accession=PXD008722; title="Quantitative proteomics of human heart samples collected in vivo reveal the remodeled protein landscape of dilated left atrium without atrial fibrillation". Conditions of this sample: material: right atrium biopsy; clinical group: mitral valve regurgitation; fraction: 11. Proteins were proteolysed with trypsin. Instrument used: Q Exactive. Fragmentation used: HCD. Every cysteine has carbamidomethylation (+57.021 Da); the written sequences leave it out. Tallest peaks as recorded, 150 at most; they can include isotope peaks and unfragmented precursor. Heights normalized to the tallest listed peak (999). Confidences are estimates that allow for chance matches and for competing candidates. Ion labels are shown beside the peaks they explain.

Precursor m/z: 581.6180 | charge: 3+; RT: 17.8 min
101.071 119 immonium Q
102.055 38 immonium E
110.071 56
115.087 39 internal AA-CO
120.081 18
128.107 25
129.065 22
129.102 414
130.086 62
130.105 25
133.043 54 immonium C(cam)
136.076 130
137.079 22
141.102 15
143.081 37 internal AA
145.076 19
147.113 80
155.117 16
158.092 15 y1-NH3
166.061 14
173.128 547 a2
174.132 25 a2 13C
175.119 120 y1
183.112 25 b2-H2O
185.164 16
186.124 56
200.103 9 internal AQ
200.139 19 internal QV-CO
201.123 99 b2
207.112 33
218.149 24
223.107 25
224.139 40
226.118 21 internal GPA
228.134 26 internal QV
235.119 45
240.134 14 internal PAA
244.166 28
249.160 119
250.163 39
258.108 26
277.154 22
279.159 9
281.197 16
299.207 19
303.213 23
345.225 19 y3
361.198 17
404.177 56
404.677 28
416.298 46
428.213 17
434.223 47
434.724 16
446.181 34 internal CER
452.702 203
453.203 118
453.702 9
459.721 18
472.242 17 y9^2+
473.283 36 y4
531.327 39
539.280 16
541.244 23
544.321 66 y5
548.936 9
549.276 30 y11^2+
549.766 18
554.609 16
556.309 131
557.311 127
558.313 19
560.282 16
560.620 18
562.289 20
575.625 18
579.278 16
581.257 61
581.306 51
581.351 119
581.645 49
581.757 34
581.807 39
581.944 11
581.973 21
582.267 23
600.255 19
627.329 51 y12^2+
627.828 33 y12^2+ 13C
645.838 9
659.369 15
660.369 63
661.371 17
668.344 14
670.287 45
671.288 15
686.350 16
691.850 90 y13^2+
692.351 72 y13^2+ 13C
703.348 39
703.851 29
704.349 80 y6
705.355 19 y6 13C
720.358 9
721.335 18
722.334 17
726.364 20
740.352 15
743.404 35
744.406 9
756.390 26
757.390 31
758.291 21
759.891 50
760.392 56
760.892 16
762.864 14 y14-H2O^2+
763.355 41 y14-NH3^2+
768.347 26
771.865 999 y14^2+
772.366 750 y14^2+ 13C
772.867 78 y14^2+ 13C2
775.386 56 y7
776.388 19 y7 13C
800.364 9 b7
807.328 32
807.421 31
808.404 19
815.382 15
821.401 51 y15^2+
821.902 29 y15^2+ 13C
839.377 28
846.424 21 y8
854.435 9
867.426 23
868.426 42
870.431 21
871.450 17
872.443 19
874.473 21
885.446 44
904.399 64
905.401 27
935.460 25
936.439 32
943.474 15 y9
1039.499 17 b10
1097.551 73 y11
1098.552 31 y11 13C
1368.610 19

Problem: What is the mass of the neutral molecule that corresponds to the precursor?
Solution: Taking the proton mass 1.00728 off the m/z and then multiplying by 3 gives 1741.832 Da.

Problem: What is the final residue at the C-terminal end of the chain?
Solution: Arginine, symbol R.

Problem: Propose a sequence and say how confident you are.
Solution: TVCERPGPAACAQVAR - secure